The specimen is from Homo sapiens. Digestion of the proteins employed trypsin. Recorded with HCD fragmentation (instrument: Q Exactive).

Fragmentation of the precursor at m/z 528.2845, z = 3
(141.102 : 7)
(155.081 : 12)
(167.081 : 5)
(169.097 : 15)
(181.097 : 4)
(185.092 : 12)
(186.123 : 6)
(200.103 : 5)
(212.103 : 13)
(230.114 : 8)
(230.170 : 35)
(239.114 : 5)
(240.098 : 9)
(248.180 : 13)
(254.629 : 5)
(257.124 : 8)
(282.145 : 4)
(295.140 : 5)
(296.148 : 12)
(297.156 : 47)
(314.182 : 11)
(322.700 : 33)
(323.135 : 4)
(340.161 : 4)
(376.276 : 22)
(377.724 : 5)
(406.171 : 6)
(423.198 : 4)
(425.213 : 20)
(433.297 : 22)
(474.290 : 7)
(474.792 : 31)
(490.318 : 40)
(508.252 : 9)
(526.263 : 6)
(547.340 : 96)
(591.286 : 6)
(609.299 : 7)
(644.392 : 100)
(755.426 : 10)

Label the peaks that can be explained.
376.276 y1 +K(+229.16); 433.297 y2 +G; 490.318 y3 +G; 547.340 y4 +G; 644.392 y5 +P; 322.700 y5++; 185.092 b2 +(+42.01)-AA; 282.145 b3 +P; 609.299 b6 +AQQ; 755.426 y6-NH3; 167.081 b2-H2O; 591.286 b6-H2O; 141.102 int. AP-CO; 155.081 int. PG; 169.097 int. AP; 200.103 int. AQ; 212.103 int. PGG; 230.114 int. QT; 257.124 int. QQ; 297.156 int. PAQ; 340.161 int. QPGG; 425.213 int. PAQQ; 526.263 int. PAQQT; 230.170 whole tag

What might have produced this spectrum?
(+42.01)-AAPAQQTTQPGGGK(+229.16), 99%

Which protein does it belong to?
THUMP domain-containing protein 1 (THUMPD1, Q9NXG2), residues 2 to 15.

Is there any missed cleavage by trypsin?
No.